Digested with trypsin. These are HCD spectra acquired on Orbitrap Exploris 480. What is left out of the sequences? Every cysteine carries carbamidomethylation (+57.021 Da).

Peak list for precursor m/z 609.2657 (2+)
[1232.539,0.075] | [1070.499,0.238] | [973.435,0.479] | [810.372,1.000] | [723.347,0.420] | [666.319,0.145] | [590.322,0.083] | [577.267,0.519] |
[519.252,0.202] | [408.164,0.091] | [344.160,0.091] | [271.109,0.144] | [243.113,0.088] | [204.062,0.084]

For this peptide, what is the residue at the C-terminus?
Arginine (R)

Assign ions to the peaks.
519.252 (y_5), 666.319 (y_6 +F), 723.347 (y_7 +G), 810.372 (y_8 +S), 973.435 (y_9 +Y), 1070.499 (y_10 +P), 408.164 (b_3 +M(ox)PY), 344.160 (y_3-NH3), 577.267 (parent-CH4SO^2)

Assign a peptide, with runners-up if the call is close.
M(ox)PYSGFSAEGR - 0.99

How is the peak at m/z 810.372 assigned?
m/z 810.372 represents y_8, namely the last 8 residues (SGFSAEGR), charge 1+.

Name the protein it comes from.
Abraxas 2, BRISC complex subunit (Abraxas2, D4A415), residues 292 to 302 (not unique: other genes encoding it, 1).

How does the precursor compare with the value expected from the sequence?
The calculated m/z is 609.2664, so the error is -1.2 ppm.